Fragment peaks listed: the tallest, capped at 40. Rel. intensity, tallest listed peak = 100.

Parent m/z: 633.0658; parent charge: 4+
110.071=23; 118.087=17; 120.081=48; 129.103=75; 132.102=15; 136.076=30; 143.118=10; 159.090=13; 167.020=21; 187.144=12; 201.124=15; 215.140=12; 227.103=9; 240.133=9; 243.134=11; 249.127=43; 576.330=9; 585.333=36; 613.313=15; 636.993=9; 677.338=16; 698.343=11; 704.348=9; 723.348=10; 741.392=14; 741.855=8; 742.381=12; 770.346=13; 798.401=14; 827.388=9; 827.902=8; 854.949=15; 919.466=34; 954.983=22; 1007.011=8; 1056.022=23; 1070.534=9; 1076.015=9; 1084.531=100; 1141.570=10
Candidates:
- IENHEGVRRFDEILEASDGIMV: firm
PTMs: none
Precursor mass error: +0.5 ppm
Bond coverage: 11 of 21
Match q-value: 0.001
Protein: Pyruvate kinase PKM (PKM, P14618)
Position in protein: 271-292
Residues the ladder does not order: I1-E2, N3-D11, S17-D18
Ion assignments: y1 at 118.087 | y2 at 249.127 | b2 at 243.134 | b11^2 at 677.338 | b12^2 at 741.855 | b13^2 at 798.401 | b14^2 at 854.949 | b15^2 at 919.466 | b15^3 at 613.313 | b16^2 at 954.983 | b16^3 at 636.993 | b18^2 at 1056.022 | b18^3 at 704.348 | b19^2 at 1084.531 | b19^3 at 723.348 | b19-NH3^2 at 1076.015 | a2 at 215.140 | imm(H) at 110.071 | imm(F) at 120.081

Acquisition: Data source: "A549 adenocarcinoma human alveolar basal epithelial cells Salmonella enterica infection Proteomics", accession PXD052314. The study covers Escherichia coli and Homo sapiens. Sample details: strain: A549; material: cells. Peptides analyzed as is, no protease digest. Mass spectrometer Orbitrap Exploris 480, fragmentation HCD.